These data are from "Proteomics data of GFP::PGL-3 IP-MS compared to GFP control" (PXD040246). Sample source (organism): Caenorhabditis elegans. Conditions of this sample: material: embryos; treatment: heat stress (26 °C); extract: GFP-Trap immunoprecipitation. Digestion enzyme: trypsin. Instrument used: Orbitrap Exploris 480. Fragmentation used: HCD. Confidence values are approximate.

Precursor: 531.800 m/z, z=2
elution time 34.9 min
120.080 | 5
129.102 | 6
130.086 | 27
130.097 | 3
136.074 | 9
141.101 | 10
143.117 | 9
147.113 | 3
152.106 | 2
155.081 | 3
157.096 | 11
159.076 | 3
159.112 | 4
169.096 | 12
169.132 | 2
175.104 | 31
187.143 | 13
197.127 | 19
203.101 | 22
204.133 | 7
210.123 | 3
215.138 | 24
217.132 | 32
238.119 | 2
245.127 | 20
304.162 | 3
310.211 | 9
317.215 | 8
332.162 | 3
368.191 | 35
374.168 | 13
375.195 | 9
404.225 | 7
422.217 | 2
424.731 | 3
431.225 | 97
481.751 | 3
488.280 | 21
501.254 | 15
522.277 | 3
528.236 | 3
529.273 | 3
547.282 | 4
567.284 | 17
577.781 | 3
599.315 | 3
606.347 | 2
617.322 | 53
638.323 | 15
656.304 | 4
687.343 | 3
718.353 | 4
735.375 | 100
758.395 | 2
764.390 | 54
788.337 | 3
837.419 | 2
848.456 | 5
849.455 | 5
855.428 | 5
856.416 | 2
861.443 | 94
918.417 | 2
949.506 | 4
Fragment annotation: 404.225 y4 | 567.284 y5 | 638.323 y6 | 735.375 y7 | 368.191 y7 2+ | 848.456 y8 | 424.731 y8 2+ | 949.506 y9 | 215.138 b2 | 718.353 y7-NH3 | 197.127 b2-H2O | 310.211 b3-H2O | 187.143 a2 | 332.162 internal-PAY | 136.074 Imm-Y | 849.455 y8 isotope
Likeliest peptide: LTIPAYAASR - 99%
Mods: none | Chemical formula: C48H79N13O14 | Intensity explained: 30% | Bond coverage: 6 of 9